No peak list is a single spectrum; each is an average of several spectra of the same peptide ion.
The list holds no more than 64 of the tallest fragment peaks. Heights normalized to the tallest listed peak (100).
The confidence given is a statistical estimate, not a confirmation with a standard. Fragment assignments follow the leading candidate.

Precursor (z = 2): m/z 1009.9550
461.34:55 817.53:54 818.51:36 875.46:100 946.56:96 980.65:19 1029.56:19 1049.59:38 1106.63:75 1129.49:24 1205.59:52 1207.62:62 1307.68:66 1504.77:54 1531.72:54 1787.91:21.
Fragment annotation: 461.34: y4 | 875.46: y9 | 1205.59: y13 | 1029.56: y11-H2O | 1504.77: y17-NH3 | 817.53: b10-H3PO4 | 818.51: b10-H3PO4 13C
Best hit: GAS(ph)TTAGSTTGATTGANAVQSK
Confidence: very weak
Next best: GASTT(ph)AGSTTGATTGANAVQSK, very weak; GAST(ph)TAGSTTGATTGANAVQSK, very weak; GASTTAGS(ph)TTGATTGANAVQSK, very weak
These differ only in where the modification sits.

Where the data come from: The sample analysed here came from Plasmodium falciparum. Spectra were acquired by CID fragmentation. Fragment masses are of low resolution, good to about 0.5 m/z.